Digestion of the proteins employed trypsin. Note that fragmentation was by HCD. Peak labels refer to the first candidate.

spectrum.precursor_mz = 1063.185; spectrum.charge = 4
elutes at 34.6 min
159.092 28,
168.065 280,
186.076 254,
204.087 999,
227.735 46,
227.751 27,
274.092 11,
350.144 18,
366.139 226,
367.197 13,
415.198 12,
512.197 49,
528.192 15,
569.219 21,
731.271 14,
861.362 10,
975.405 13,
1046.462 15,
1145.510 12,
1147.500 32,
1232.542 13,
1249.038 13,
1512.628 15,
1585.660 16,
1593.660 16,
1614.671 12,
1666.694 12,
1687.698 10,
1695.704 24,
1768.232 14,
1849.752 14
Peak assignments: 367.197: y3+, 861.362: y7+, 975.405: y8+, 1145.510: y10+, 1232.542: y11+, 415.198: b3+, 168.065: HexNAc-2H2O, 186.076: HexNAc-H2O, 204.087: HexNAc, 366.139: HexHexNAc, 512.197: HexHexNAcFuc, 528.192: Hex2HexNAc, 1147.500: Y1++, 1249.038: Y2++, 159.092: immonium W
Leading candidate: LDWLGNC[+57.0215]SGLNDESYGYK, glycosylated (about 2159 Da of glycan, composition uncertain) (good, 90%)
Precursor neutral mass: 4248.711 Da